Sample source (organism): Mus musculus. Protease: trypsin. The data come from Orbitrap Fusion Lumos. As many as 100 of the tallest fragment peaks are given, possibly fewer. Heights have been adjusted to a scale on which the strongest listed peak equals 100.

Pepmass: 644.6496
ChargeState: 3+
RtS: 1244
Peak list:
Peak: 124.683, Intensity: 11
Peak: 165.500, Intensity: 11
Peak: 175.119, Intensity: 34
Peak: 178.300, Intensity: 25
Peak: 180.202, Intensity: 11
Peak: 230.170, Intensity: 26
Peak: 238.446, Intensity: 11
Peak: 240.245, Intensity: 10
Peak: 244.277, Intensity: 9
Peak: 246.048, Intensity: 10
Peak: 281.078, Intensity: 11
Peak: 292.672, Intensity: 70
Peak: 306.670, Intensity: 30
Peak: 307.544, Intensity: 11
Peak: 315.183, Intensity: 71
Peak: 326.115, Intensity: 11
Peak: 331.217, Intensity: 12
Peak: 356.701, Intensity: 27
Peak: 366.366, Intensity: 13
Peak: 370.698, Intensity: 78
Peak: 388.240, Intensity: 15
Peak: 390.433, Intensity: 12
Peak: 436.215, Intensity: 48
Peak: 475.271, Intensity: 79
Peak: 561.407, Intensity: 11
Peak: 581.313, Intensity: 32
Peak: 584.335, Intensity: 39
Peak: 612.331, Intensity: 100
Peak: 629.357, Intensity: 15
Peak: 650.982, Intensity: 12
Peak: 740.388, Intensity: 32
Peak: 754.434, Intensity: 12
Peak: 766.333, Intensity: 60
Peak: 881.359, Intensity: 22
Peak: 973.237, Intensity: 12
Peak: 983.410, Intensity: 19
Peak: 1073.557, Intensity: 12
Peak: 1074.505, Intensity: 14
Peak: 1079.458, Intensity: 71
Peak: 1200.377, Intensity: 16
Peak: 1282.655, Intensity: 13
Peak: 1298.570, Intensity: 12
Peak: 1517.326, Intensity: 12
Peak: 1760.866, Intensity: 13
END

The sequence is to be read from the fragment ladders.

The neutral mass of the precursor (m/z 644.6496, 3+) is 1930.927 Da.

y ladder as read from the C-terminus, with water plus a proton (19.018) as the base:
y1 175.119: +156.101 = R
y? 436.215: +261.096 = a gap (could be C(+57.02) + T, or F + N, or M(+15.99) + N, in either order)
y? 766.333: +330.118 = an open gap
y? 881.359: +115.026 = D
y? 1079.458: +198.099 = a gap (could be P + T, in either order)
Taking the last y ion from MH+ leaves 852.48 = an open gap

b fragments, read from the N-terminus, starting with one proton (1.007):
b1 331.217: +330.210 = T with the terminal +229.16
b2 388.240: +57.023 = G
b3 475.271: +87.031 = S
b4 612.331: +137.060 = H
b5 740.388: +128.057 = Q

b 740.388 plus y 1079.458 differs from the neutral mass plus two protons by 113.10 = L/I

Reading, N- to C-terminus: [+229.1629]-TGSHQL<198.099>D<330.118><261.096>R (unresolved stretches are given as masses). Leu and Ile weigh the same, so both are written L.

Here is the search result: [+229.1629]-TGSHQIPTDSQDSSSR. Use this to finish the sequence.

198.099: PT, 198.100 by calculation
330.118: SQD, 330.118 by calculation
261.096: SSS, 261.096 by calculation
Calculated mass 1930.918 Da; observed 1930.927 Da.

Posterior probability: 99%
Peak assignments: 612.331 is b4, 475.271 is b3, 370.698 is b5 2+, 1079.458 is y10, 766.333 is y7, 436.215 is y4, 584.335 is a4, 175.119 is y1, 740.388 is b5, 306.670 is b4 2+, 230.170 is tag ion, 881.359 is y8, 388.240 is b2, 331.217 is b1